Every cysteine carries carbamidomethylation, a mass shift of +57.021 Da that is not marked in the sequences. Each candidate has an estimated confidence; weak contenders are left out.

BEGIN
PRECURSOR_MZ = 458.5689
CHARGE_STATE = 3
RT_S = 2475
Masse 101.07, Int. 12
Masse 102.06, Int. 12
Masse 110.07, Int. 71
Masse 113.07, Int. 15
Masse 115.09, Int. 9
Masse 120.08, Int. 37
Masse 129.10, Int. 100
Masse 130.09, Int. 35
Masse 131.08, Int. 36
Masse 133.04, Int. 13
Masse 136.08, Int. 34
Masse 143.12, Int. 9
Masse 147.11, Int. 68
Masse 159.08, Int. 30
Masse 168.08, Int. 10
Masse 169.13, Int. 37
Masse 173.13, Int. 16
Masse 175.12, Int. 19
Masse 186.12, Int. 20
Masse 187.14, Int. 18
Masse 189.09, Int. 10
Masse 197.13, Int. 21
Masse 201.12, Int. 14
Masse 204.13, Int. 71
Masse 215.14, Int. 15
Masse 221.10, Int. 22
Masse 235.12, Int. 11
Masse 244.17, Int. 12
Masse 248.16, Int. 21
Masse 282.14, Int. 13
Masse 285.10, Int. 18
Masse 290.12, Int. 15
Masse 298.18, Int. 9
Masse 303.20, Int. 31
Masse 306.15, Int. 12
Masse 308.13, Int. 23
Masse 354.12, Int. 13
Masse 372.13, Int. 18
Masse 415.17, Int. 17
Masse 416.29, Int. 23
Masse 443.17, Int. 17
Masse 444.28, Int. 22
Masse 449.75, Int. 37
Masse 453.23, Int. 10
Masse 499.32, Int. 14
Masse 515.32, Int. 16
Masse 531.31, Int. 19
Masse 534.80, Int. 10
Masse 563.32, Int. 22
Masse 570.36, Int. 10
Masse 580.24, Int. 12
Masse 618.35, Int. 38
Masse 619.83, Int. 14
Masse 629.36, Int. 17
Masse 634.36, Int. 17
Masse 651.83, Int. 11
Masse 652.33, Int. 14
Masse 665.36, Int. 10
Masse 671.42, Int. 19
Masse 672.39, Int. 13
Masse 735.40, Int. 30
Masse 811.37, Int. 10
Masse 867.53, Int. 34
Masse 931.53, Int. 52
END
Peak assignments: 129.10 = y1-H2O | 204.13 = y2 | 110.07 = imm. H | 147.11 = y1 | 931.53 = y9 | 131.08 = a2 | 130.09 = y1-NH3 | 867.53 = y9-CH4SO | 303.20 = y3 | 159.08 = b2 | 735.40 = y7 | 416.29 = y4 | 563.32 = y5 | 186.12 = y2-H2O | 372.13 = internal SM[Oxidation]H | 443.17 = b4 | 634.36 = y6 | 415.17 = a4 | 619.83 = y12-CH4SO++ | 652.33 = y12++ M+1 | 499.32 = y5-CH4SO | 354.12 = internal SM[Oxidation]H-H2O | 651.83 = y12++ | 811.37 = b8 | 570.36 = y6-CH4SO | 534.80 = y10++ | 298.18 = internal PVT
Top hit: ASM[Oxidation]HPVTAM[Oxidation]LVGK
Match probability: 99%
PTMs: oxidation on M3 and oxidation on M9
Error: +0.4 ppm
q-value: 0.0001
Protein: Leukotriene A-4 hydrolase (LTA4H, P09960)
Residues: 594-606
Organism: Homo sapiens
Neutral mass: 1372.685 Da

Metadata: Organism of origin: Homo sapiens. Conditions of this sample: material: wound fluid; clinical group: fingertip amputation wound; treatment: silicone finger cap. Proteolytic enzyme: trypsin. For these measurements the instrument was Q Exactive HF.